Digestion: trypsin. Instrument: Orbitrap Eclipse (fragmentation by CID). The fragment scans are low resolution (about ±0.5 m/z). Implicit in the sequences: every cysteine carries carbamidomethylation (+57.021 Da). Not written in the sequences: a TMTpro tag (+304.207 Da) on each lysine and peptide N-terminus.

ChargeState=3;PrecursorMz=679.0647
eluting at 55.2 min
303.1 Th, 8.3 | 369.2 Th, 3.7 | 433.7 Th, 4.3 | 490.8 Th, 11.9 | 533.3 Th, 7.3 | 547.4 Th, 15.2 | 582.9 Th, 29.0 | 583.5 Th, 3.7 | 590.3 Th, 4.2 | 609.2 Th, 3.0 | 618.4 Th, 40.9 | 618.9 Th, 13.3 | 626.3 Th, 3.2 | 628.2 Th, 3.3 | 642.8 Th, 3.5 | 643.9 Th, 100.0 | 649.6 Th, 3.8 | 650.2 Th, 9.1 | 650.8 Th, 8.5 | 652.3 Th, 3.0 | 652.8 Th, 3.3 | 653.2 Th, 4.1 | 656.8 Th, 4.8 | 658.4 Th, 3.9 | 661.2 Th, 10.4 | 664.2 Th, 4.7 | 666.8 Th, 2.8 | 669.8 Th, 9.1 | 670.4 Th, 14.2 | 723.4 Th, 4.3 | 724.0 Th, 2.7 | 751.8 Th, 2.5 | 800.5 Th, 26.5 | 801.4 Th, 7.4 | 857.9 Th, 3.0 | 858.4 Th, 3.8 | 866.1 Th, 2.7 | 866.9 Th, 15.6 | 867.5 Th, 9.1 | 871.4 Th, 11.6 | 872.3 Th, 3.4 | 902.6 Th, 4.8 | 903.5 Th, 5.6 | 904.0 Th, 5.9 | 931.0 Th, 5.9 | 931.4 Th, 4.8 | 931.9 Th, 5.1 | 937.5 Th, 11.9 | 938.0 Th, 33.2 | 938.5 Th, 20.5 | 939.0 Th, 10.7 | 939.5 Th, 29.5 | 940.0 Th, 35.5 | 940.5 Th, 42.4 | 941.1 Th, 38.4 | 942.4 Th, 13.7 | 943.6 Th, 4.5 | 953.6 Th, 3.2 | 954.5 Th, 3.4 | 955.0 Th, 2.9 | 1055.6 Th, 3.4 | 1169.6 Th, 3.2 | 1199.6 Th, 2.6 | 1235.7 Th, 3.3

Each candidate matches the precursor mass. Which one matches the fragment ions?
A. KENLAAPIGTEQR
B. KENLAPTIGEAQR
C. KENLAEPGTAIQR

KENLAAPIGTEQR, candidate A.

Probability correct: 0.99
Peak assignments:
y2	303.1
b1++	369.2
b3++	490.8
y4	533.3
b4++	547.4
b5++	582.9
y5	590.3
b6++	618.4
y12++	650.2
b8++	723.4
y7	800.5
y7 iso1	801.4
b11++	866.9
y8	871.4
y8 iso1	872.3
b12++	931.0
y9	942.4
y9 iso1	943.6
y10	1055.6
y11	1169.6
b6	1235.7